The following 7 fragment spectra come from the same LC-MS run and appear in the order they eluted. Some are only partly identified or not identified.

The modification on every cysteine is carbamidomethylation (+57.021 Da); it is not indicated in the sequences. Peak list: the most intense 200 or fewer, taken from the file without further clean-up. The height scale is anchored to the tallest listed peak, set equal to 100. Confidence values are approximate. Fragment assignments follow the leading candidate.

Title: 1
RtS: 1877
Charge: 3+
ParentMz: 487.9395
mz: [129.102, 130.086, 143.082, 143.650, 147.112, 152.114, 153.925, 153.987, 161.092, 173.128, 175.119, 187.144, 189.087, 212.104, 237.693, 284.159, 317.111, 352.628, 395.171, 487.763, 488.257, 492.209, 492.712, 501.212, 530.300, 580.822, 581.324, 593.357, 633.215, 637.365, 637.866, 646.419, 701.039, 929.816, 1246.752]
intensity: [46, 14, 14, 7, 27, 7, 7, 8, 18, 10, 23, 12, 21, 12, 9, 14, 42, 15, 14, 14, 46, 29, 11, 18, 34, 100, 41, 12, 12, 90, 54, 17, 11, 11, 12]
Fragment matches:
mz,ion
175.12,y1 +R
530.30,y9^2
580.82,y10^2 +T
637.37,y11^2 +I
189.09,b2 +ST
284.16,b3-H2O
161.09,a2
581.32,y10^2 isotope
637.87,y11^2 isotope
Best match: STITSREIQTAVR, 90%

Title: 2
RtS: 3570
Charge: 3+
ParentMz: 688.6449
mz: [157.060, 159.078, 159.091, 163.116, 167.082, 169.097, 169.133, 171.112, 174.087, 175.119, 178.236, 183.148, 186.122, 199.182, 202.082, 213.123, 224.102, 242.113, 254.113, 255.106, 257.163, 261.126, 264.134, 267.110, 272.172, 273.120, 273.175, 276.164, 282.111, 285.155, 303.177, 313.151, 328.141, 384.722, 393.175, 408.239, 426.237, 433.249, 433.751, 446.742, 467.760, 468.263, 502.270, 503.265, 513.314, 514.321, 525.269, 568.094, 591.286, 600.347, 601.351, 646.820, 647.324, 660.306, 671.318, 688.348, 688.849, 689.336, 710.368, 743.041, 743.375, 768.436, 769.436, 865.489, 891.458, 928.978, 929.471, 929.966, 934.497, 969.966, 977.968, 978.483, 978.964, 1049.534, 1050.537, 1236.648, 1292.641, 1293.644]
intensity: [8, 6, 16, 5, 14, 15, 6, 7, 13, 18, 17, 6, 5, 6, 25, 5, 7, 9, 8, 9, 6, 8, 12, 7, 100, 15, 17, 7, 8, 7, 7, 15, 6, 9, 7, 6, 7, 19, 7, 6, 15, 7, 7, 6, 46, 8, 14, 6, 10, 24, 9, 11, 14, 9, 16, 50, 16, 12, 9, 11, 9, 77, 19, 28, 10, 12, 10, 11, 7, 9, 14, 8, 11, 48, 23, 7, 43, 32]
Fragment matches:
mz,ion
175.12,y1 +R
303.18,y2 +Q
513.31,y4 +PL
257.16,y4^2
600.35,y5 +S
768.44,y7 +PA
384.72,y7^2
865.49,y8 +P
433.25,y8^2
202.08,b2 +NS
273.12,b3 +A
467.76,y9-H3PO4^2
1049.53,y10-H3PO4
525.27,y10-H3PO4^2
1292.64,y12-H3PO4
646.82,y12-H3PO4^2
255.11,b3-H2O
174.09,a2
159.08,int(SA)
169.10,int(PA)
426.24,int(SPLQ)
159.09,immonium W
433.75,y8^2 isotope
468.26,y9-H3PO4^2 isotope
514.32,y4 isotope
601.35,y5 isotope
647.32,y12-H3PO4^2 isotope
769.44,y7 isotope
1050.54,y10-H3PO4 isotope
1293.64,y12-H3PO4 isotope
Best match: NSAGGTSVGWDS[Phospho]PPASPLQR, 99%

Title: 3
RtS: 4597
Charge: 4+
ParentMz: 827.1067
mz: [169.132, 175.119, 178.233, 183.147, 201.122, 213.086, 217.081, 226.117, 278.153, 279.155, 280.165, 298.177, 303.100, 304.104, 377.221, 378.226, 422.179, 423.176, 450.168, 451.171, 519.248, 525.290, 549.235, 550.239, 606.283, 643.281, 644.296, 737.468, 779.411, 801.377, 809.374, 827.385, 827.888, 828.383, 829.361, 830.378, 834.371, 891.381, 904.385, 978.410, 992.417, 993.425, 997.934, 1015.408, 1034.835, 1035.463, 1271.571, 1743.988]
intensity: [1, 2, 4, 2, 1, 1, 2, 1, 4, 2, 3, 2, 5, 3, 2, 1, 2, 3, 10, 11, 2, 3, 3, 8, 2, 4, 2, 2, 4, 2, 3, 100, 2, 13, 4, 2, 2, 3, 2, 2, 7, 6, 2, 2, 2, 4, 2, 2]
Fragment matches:
mz,ion
519.25,y7
606.28,y8 +S
834.37,y12
891.38,y13 +G
978.41,y14 +S
1035.46,y15 +G
643.28,b5
829.36,b6 +W
992.42,b7 +Y
1271.57,b10-H3PO4
904.39,b15-NH3^2
993.43,b7 isotope
Best match: HFTEQWYPVT[Phospho]LPTGSGGSGGMGSGGGGGSGGGSGGK, 30%; else HFTEQWYPVTLPTGS[Phospho]GGSGGMGSGGGGGSGGGSGGK, 20%; else HFTEQWYPVTLPTGSGGS[Phospho]GGMGSGGGGGSGGGSGGK, 20%; else HFTEQWYPVTLPT[Phospho]GSGGSGGMGSGGGGGSGGGSGGK, 15%
Same sequence; the site is what is uncertain.

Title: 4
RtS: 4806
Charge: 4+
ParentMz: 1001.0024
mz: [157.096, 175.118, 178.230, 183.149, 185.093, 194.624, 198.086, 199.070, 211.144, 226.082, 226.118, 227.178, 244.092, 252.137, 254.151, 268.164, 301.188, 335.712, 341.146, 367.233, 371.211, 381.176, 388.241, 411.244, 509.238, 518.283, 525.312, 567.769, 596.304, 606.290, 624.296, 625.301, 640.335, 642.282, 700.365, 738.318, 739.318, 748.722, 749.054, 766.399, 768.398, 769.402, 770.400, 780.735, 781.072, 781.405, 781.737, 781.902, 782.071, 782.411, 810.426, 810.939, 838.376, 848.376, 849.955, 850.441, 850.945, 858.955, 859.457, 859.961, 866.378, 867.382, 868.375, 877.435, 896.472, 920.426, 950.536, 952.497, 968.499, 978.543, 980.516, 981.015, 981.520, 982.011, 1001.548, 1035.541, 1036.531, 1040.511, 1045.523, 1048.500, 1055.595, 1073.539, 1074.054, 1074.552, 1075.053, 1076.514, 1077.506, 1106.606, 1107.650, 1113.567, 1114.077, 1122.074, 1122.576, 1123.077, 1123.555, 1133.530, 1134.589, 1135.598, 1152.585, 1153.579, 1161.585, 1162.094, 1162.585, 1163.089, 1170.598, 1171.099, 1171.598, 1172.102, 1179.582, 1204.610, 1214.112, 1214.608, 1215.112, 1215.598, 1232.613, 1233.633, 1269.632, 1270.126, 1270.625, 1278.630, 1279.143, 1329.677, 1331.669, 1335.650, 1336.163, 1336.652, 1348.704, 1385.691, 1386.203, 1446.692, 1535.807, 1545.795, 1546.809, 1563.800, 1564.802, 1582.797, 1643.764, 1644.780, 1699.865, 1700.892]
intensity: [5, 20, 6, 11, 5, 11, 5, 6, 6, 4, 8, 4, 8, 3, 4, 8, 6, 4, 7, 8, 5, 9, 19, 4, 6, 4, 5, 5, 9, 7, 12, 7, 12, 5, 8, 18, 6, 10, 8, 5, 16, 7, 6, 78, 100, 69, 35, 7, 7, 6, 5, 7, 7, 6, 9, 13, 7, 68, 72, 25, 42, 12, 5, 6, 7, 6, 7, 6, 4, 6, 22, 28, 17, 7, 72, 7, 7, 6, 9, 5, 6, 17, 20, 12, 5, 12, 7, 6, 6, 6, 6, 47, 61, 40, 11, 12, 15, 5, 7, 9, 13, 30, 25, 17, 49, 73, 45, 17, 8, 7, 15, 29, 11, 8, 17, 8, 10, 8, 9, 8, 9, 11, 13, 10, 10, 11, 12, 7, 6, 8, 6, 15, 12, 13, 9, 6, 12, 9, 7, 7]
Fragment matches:
mz,ion
175.12,y1 +R
388.24,y3 +GR
194.62,y3^2
252.14,y4^2 +D
810.43,y15^2
858.96,y16^2 +P
980.52,y19^2 +GSV
1073.54,y21^2 +GE
1122.07,y22^2 +P
1170.60,y23^2 +P
780.74,y23^3
1214.11,y24^2 +S
1335.65,y26^2 +DQ
738.32,b6
866.38,b8 +GA
1076.51,b10 +PI
1133.53,b11 +G
1232.61,b12 +V
1331.67,b13 +V
1446.69,b14 +D
371.21,y3-NH3
1179.58,y10-NH3
1545.80,y14-NH3
1699.87,y16-NH3
849.96,y16-H2O^2
850.44,y16-NH3^2
1036.53,y20-NH3^2
1113.57,y22-NH3^2
1161.59,y23-H2O^2
1162.09,y23-NH3^2
1269.63,y25-NH3^2
525.31,b5-H3PO4
640.34,b6-H3PO4
768.40,b8-H3PO4
978.54,b10-H3PO4
518.28,b11-H3PO4^2
1348.70,b14-H3PO4
1563.80,b16-H3PO4
1643.76,b16-H2O
838.38,a8
1204.61,a12
157.10,int(GV)
183.15,int(PI-CO)
185.09,int(SP)
211.14,int(PI)
226.12,int(GAP)
244.09,int(DQ)
254.15,int(VPG)
268.16,int(PIG)
341.15,int(DGAP)
367.23,int(PIGV)
381.18,int(PPGE)
739.32,b6 isotope
769.40,b8-H3PO4 isotope
770.40,b8-H3PO4 2nd isotope
781.07,y23^3 isotope
781.41,y23^3 2nd isotope
781.74,y23^3 3rd isotope
850.95,y16-NH3^2 isotope
859.46,y16^2 isotope
859.96,y16^2 2nd isotope
867.38,b8 isotope
981.02,y19^2 isotope
981.52,y19^2 2nd isotope
1114.08,y22-NH3^2 isotope
1122.58,y22^2 isotope
1123.08,y22^2 2nd isotope
1171.10,y23^2 isotope
1171.60,y23^2 2nd isotope
1172.10,y23^2 3rd isotope
1214.61,y24^2 isotope
1215.11,y24^2 2nd isotope
1270.13,y25-NH3^2 isotope
1270.63,y25-NH3^2 2nd isotope
1336.16,y26^2 isotope
1546.81,y14-NH3 isotope
1564.80,b16-H3PO4 isotope
1644.78,b16-H2O isotope
Best match: VSRS[Phospho]LDGAPIGVVDQSPPGEGSVPGPGVISYTTIQDGRR, 45%; else VS[Phospho]RSLDGAPIGVVDQSPPGEGSVPGPGVISYTTIQDGRR, 45%
Same sequence; the site is what is uncertain.

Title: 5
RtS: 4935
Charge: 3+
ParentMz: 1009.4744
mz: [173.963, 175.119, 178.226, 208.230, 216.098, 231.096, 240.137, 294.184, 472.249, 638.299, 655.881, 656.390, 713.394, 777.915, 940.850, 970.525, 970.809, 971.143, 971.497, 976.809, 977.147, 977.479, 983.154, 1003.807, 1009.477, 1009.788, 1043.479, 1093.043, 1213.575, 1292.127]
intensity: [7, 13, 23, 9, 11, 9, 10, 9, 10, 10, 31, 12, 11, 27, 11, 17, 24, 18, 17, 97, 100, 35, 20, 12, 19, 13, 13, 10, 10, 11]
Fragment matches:
mz,ion
175.12,y1 +R
970.53,y9
655.88,y12^2 +LAR
713.39,y13^2 +D
777.92,y14^2 +E
976.81,prec-H3PO4^3
1009.48,prec^3
977.15,prec-H3PO4^3 isotope
977.48,prec-H3PO4^3 2nd isotope
Best match: EAQVNVRMDS[Phospho]FDEDLARPSGLLAQER, 90%

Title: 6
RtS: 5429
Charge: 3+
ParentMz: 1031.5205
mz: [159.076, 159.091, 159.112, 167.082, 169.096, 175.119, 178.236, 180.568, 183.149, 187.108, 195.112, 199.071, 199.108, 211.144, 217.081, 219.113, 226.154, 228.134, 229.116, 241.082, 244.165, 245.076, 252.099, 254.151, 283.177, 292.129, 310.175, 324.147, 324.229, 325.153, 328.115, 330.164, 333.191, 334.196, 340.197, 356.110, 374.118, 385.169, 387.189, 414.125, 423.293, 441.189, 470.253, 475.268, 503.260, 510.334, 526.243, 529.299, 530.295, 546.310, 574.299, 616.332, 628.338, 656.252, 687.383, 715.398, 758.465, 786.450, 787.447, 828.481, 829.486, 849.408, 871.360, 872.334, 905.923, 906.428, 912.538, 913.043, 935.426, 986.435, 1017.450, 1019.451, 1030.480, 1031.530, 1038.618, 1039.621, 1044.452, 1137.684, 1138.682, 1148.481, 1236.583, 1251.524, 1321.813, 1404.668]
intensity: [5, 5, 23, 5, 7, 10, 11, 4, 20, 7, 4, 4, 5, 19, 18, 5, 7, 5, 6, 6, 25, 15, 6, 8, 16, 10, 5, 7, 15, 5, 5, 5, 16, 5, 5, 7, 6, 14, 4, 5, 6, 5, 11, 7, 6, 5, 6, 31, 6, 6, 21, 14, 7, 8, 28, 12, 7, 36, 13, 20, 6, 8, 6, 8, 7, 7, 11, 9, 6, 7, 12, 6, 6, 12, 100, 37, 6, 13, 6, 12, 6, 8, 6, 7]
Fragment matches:
mz,ion
244.17,y2 +PK
529.30,y5 +PST
616.33,y6 +S
715.40,y7 +V
828.48,y8 +I
1038.62,y10 +PI
1137.68,y11 +V
1321.81,y13 +AL
912.54,y18^2
187.11,b2 +SV
226.15,y2-H2O
169.10,b2-H2O
385.17,b4-H3PO4
1019.45,b19-NH3^2
159.11,a2
283.18,int(PGK)
292.13,int(GYA)
324.23,int(PII)
340.20,int(PGKG)
503.26,int(PGKGY)
574.30,int(PGKGYA)
829.49,y8 isotope
913.04,y18^2 isotope
1039.62,y10 isotope
1138.68,y11 isotope
Best match: SVS[Phospho]EINSDDELPGKGYALVPIIVSPSTPK, 40%; else SVSEINS[Phospho]DDELPGKGYALVPIIVSPSTPK, 30%; else S[Phospho]VSEINSDDELPGKGYALVPIIVSPSTPK, 15%
Same sequence; the site is what is uncertain.

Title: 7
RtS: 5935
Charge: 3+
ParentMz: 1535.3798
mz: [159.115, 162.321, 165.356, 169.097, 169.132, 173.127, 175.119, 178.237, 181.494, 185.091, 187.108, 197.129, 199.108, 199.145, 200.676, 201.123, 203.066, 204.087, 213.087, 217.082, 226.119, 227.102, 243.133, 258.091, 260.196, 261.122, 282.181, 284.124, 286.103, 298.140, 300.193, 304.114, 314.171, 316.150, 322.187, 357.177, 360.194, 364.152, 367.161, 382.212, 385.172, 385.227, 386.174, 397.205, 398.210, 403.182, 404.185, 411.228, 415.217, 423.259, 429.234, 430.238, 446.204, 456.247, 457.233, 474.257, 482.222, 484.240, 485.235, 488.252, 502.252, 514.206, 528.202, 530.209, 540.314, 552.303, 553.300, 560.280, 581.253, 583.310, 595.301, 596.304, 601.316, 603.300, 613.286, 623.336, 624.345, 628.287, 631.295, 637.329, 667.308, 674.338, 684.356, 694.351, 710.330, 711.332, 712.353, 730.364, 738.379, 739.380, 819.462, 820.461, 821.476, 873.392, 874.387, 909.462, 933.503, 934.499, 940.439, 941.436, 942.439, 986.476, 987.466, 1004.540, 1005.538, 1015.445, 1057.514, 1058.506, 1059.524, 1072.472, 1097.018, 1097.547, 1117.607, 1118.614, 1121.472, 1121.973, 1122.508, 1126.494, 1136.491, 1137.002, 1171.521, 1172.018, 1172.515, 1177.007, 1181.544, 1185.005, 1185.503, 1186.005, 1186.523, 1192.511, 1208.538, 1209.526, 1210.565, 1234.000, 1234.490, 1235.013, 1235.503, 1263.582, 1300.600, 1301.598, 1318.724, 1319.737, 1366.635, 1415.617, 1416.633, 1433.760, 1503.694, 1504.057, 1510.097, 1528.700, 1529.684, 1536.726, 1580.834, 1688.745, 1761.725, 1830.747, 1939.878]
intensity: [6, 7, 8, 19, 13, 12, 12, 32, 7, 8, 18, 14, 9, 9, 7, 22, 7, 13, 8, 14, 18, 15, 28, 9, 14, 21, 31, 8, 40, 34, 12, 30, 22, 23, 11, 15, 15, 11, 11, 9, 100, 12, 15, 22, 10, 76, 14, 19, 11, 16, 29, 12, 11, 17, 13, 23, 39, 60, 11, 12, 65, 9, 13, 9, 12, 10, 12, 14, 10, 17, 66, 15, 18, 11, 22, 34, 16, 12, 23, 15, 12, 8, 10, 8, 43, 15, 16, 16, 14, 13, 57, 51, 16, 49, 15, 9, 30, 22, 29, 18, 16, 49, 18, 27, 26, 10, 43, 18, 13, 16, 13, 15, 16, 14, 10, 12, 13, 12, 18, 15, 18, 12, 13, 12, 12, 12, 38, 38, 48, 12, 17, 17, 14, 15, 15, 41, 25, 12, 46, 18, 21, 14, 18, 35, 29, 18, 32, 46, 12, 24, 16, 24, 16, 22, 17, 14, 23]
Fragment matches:
mz,ion
175.12,y1 +R
322.19,y2 +F
482.22,y3 +C
595.30,y4 +I
710.33,y5 +D
873.39,y6 +Y
986.48,y7 +L
1057.51,y8 +A
1300.60,y10 +NE
1415.62,y11 +D
1528.70,y12 +I
1688.75,y13 +C
187.11,b2 +VS
403.18,b4 +DT
502.25,b5 +V
601.32,b6 +V
730.36,b7 +E
485.24,y7-NH3^2
169.10,b2-H2O
284.12,b3-H2O
385.17,b4-H2O
484.24,b5-H2O
583.31,b6-H2O
712.35,b7-H2O
159.12,a2
474.26,a5
282.18,int(TVV-H2O)
286.10,int(SDT-H2O)
298.14,int(DTV-H2O)
300.19,int(TVV)
304.11,int(SDT)
314.17,int(EAL)
316.15,int(DTV)
357.18,int(IEN)
415.22,int(DTVV)
429.23,int(TVVE)
446.20,int(PYNA)
386.17,b4-H2O isotope
404.19,b4 isotope
430.24,int(TVVE) isotope
596.30,y4 isotope
711.33,y5 isotope
1301.60,y10 isotope
Best match: VSDTVVEPYNAVLSIHQLIENTDACFCIDNEALYDICFR, 90%

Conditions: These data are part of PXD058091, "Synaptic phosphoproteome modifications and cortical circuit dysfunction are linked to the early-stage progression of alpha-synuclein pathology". Species: Mus musculus. Conditions of this sample: strain: C57; material: sensorimotor cortex homogenate; treatment: alpha-synuclein preformed fibrils; time: 3 months post-injection; extract: phosphopeptide enrichment (PolyMAC). Protease: trypsin. Mass spectrometer Orbitrap Fusion Lumos, fragmentation HCD.